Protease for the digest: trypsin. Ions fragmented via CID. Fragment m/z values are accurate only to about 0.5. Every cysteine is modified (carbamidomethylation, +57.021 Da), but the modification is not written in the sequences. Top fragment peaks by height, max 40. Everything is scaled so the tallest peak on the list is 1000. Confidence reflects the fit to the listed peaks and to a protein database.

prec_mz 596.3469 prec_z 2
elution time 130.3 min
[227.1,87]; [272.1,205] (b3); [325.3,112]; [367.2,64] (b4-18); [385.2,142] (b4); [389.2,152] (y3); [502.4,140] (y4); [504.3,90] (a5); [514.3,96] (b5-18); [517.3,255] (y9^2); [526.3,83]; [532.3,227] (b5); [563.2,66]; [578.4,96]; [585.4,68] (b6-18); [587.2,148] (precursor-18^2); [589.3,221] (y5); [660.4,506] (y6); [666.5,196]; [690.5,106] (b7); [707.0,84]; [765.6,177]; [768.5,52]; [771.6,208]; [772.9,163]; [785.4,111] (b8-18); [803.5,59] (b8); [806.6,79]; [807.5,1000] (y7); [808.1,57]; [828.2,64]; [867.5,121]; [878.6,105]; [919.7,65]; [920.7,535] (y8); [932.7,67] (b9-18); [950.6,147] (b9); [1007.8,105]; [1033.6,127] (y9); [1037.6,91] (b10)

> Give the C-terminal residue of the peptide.
It is lysine (K).

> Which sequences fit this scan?
SAILFASLFSK[Label:13C(6)15N(2)]
Estimated confidence: 99%

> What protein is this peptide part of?
3-phosphoshikimate 1-carboxyvinyltransferase (aroA, A6QH15), residues 172 to 182.

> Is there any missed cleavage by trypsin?
Missed cleavages: none.